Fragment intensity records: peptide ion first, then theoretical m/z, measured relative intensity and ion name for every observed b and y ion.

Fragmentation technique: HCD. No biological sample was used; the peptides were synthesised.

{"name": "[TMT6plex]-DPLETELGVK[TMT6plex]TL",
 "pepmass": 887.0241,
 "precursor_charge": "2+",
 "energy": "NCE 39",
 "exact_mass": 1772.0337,
 "peaks": {"345.197": [1000, "b1"],"442.250": [70, "b2"],"555.334": [70, "b3"],"590.407": [120, "y3"],"684.377": [90, "b4"],"689.476": [30, "y4"],"746.497": [90, "y5"],"770.953": [20, "b10^2+"],"785.424": [30, "b5"],"859.581": [40, "y6"],"914.467": [70, "b6"],"988.624": [20, "y7"],"1027.551": [30, "b7"],"1084.572": [50, "b8"],"1089.672": [20, "y8"],"1183.641": [20, "b9"],"1218.714": [20, "y9"],"1428.851": [20, "y11"]}}

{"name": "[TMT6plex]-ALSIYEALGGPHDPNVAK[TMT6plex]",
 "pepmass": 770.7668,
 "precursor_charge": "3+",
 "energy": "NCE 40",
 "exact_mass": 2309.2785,
 "peaks": {"301.207": [280, "b1"],"376.276": [330, "y1"],"414.291": [180, "b2"],"447.313": [320, "y2"],"501.323": [320, "b3"],"505.285": [50, "y7^2+"],"546.381": [120, "y3"],"553.811": [20, "y8^2+"],"582.322": [10, "y9^2+"],"610.833": [20, "y10^2+"],"614.407": [420, "b4"],"660.424": [100, "y4"],"667.375": [10, "y11^2+"],"702.893": [30, "y12^2+"],"719.898": [50, "b12^2+"],"757.477": [1000, "y5"],"777.471": [300, "b5"],"872.504": [140, "y6"],"906.513": [470, "b6"],"977.551": [410, "b7"],"1009.563": [40, "y7"],"1090.635": [140, "b8"],"1106.616": [20, "y8"],"1147.656": [110, "b9"],"1163.637": [10, "y9"],"1204.677": [160, "b10"],"1220.658": [30, "y10"],"1553.816": [20, "b13"]}}

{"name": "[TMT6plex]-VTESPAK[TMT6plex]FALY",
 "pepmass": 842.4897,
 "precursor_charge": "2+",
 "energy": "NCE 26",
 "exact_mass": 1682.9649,
 "peaks": {"329.239": [220, "b1"],"430.286": [50, "b2"],"559.329": [190, "b3"],"586.358": [190, "b7^2+"],"646.361": [210, "b4"],"659.892": [240, "b8^2+"],"695.411": [590, "b9^2+"],"751.953": [1000, "b10^2+"],"814.451": [50, "b6"],"870.529": [40, "y5"],"1038.619": [220, "y7"],"1125.651": [200, "y8"],"1254.693": [70, "y9"],"1355.741": [250, "y10"]}}

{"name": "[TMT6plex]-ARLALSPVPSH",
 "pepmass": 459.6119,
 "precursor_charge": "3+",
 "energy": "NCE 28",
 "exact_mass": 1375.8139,
 "peaks": {"156.077": [800, "y1"],"229.158": [20, "b2^2+"],"243.109": [90, "y2"],"268.645": [10, "y5^2+"],"321.218": [20, "b4^2+"],"340.162": [310, "y3"],"377.760": [20, "b5^2+"],"421.276": [240, "b6^2+"],"469.803": [180, "b7^2+"],"519.337": [1000, "b8^2+"],"536.283": [20, "y5"],"567.863": [70, "b9^2+"],"611.379": [520, "b10^2+"],"623.315": [20, "y6"],"754.514": [10, "b5"],"841.546": [80, "b6"],"1037.667": [110, "b8"]}}

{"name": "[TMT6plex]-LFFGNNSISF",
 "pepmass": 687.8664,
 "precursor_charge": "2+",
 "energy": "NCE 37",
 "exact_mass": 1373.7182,
 "peaks": {"166.086": [590, "y1"],"253.118": [560, "y2"],"343.254": [390, "b1"],"453.234": [100, "y4"],"490.323": [1000, "b2"],"637.391": [750, "b3"],"694.413": [630, "b4"],"808.456": [1000, "b5"],"922.498": [590, "b6"],"1009.530": [690, "b7"],"1122.615": [60, "b8"]}}

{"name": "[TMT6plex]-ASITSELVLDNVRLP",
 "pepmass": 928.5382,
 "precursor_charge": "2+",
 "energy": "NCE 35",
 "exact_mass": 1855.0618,
 "peaks": {"116.071": [100, "y1"],"229.155": [40, "y2"],"301.207": [420, "b1"],"385.256": [70, "y3"],"388.239": [560, "b2"],"484.324": [90, "y4"],"501.323": [330, "b3"],"598.367": [1000, "y5"],"602.371": [220, "b4"],"689.403": [100, "b5"],"713.394": [130, "y6"],"814.464": [540, "b13^2+"],"818.446": [510, "b6"],"826.478": [160, "y7"],"871.006": [130, "b14^2+"],"925.547": [130, "y8"],"931.530": [430, "b7"],"1030.598": [300, "b8"],"1038.631": [150, "y9"],"1143.682": [100, "b9"],"1167.673": [60, "y10"],"1254.705": [140, "y11"],"1258.709": [240, "b10"],"1355.753": [240, "y12"],"1372.752": [40, "b11"],"1468.837": [60, "y13"],"1471.821": [30, "b12"],"1555.869": [170, "y14"],"1627.922": [40, "b13"]}}

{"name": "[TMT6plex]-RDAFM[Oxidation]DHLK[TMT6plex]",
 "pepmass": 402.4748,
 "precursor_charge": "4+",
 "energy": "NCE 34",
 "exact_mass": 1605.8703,
 "peaks": {"193.639": [22, "b1^2+"],"245.184": [33, "y2^2+"],"251.153": [167, "b2^2+"],"286.671": [22, "b3^2+"],"313.713": [100, "y3^2+"],"360.206": [44, "b4^2+"],"371.226": [22, "y4^2+"],"373.513": [33, "b7^3+"],"376.276": [1000, "y1"],"386.271": [11, "b1"],"433.723": [22, "b5^2+"],"444.744": [22, "y5^2+"],"489.360": [522, "y2"],"491.237": [278, "b6^2+"],"518.278": [11, "y6^2+"],"553.797": [11, "y7^2+"],"559.766": [78, "b7^2+"],"626.419": [11, "y3"]}}

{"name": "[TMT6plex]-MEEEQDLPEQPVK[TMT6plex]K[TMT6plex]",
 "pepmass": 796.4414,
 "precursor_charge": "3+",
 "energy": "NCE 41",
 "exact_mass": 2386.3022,
 "peaks": {"361.211": [210, "b1"],"367.270": [20, "y2^2+"],"376.276": [220, "y1"],"465.331": [170, "y4^2+"],"490.253": [270, "b2"],"529.360": [50, "y5^2+"],"619.296": [330, "b3"],"642.408": [110, "y7^2+"],"698.950": [20, "y8^2+"],"733.534": [140, "y2"],"748.339": [300, "b4"],"832.602": [40, "y3"],"876.397": [130, "b5"],"929.655": [300, "y4"],"991.424": [1000, "b6"],"1057.713": [20, "y5"],"1104.508": [160, "b7"],"1186.756": [20, "y6"],"1201.561": [10, "b8"],"1283.809": [80, "y7"],"1330.603": [30, "b9"],"1458.662": [20, "b10"]}}

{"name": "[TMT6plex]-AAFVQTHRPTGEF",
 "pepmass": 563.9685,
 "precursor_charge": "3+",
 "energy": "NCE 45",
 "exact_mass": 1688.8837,
 "peaks": {"166.086": [320, "y1"],"301.207": [330, "b1"],"372.244": [1000, "b2"],"519.313": [970, "b3"],"550.251": [40, "y5"],"570.827": [20, "b8^2+"],"618.381": [220, "b4"],"706.352": [40, "y6"],"746.440": [80, "b5"],"843.411": [50, "y7"],"847.488": [20, "b6"],"944.458": [40, "y8"],"1072.517": [20, "y9"]}}